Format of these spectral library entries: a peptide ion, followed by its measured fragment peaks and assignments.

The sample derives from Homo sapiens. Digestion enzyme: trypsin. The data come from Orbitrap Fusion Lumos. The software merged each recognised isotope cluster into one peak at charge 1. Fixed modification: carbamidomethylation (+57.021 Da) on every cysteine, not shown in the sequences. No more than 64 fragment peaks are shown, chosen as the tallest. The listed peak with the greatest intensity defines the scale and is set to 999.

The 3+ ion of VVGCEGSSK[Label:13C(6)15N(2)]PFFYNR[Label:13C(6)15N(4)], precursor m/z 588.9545
110.0712 13
120.0803 15 F immonium
129.1018 17
136.0751 37 Y immonium
137.1160 24
171.1486 178 a2
185.1270 19 y1
187.1435 29
188.0701 19
199.1436 56 b2
201.1228 37
205.0968 13
215.1380 15
218.0592 13 int(GC)
229.1177 14
230.0768 18
242.1502 14
244.1646 15
253.0925 46
254.1488 13
278.1136 19 int(YN)
343.1626 17
353.2184 41
366.1764 27
371.2287 16
373.1347 17
378.6891 25 y5^2
389.1481 21
414.1976 24
427.2128 18 y6^2
441.1981 30
462.2330 14 y3
531.2979 14
547.3088 23
554.2681 16
594.3335 73
661.3618 14
663.4270 33
693.4024 29
746.3801 21
756.3672 23 y5
800.4391 26
806.4865 17
811.4563 50
837.3962 14
852.4157 13
853.4225 215 y6
893.5186 25
924.5389 52
950.4069 31
989.5291 16 y7
1060.4905 92
1076.5632 18 y8
1078.5023 543
1158.6088 21
1176.6113 518
1220.6171 121 y10
1349.6613 96 y11
1446.7474 55
1471.7706 40
1509.6904 58 y12
1548.7003 52 y13-18
1566.7122 999 y13
1665.7804 185 y14
How sure: 99%

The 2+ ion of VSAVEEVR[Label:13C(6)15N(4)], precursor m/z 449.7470
110.0714 87
120.0809 40
129.1023 131
131.0818 29
136.0757 443
137.1165 78
143.1179 214 int(AV-28)
145.0609 36
147.1128 32
155.1270 36
159.0917 60
159.1127 200 a2
169.0971 108 b2-18
171.0762 64
171.1128 63 int(AV)
173.1284 52
175.1189 125
181.0612 31
185.1272 114 y1
187.1077 197 b2
197.1284 39
201.1238 31
215.1392 33
216.0979 30
240.1343 179 b3-18
249.1599 45
258.1451 48 b3
264.1566 61
272.1607 50
284.1959 104 y2
308.1242 138
329.2174 29
357.1586 63
361.0272 113
362.0266 125
363.0236 324
375.8893 65
389.1728 47
401.2216 67
413.2391 83 y3
440.7088 32
443.2379 71
478.2262 424
513.3519 97
514.7975 43
542.2817 429 y4
555.3157 30
591.3107 432
599.3296 36
621.7931 32
641.3500 448 y5
684.3575 59
712.3872 896 y6
729.4575 94
739.4131 36
754.3730 64
781.4073 79 y7-18
785.3989 71
799.4197 999 y7
809.4046 52
811.3937 32
877.4172 32
881.3849 47
1113.5377 72
How sure: 99%

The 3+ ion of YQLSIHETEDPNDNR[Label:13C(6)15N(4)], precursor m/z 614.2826
110.0712 44 H immonium
129.1021 91
133.0606 107
136.0756 424 Y immonium
141.1022 36
143.1179 58
147.0440 34
147.1126 53
171.1127 148
181.0969 155
215.1390 39
227.0659 63
244.0927 298
275.1024 80 b2-17
275.1717 35
292.1293 242 b2
299.1700 117 y2
300.1554 343
313.1500 49 y5^2
356.0711 40
357.0662 221
374.2400 75
385.2448 62
407.1567 52
408.2114 73
413.2400 52
451.2662 37 int(LSIH)
473.3095 41
483.9250 53
580.3086 38
605.2807 67
608.6066 36 p-17^3
625.2935 394 y5
636.3718 74
740.3195 50 y6
747.9169 34
750.4154 196
807.4351 49
812.3478 53
815.4144 999
821.4521 330
839.3889 50 y14^2
869.3631 57 y7
925.4255 88
928.4993 79
934.4220 40
952.4307 99
970.4139 135 y8
984.5152 602
998.5879 200
1036.4594 50
1057.5411 139
1099.4521 125 y9
1128.5800 55
1227.5837 644
1236.5125 253 y10
1427.7269 81
1436.6281 188 y12
1531.6998 113 y13-18
1542.7533 84
1549.7137 804 y13
1641.7411 38
1660.7460 396 y14-17
1806.7903 43
How sure: 99%

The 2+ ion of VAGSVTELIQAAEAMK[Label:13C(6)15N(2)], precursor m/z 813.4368
121.8739 42
121.8795 44
134.2292 58
136.0758 168
138.2156 63
161.8973 49
171.1130 151 b2
226.1185 65
258.3819 64
297.1563 212 b4-18
315.1659 95 b4
386.2399 75
396.2238 104 b5-18
505.1732 66
509.3794 66
603.6124 66
612.8919 62
628.3221 87 y6
679.3261 394
713.0681 114
756.3782 361 y7
787.4117 82
801.4254 73
869.4680 427 y8
907.4312 137
982.5477 267 y9
1070.5016 365
1072.5262 110
1073.5580 118
1091.5720 84
1111.5896 258 y10
1183.5732 228
1212.6403 999 y11
1237.3647 73
1275.2367 72
1311.7122 97 y12
1347.6562 77
1455.7566 154 y14
1636.7788 69
How sure: 99%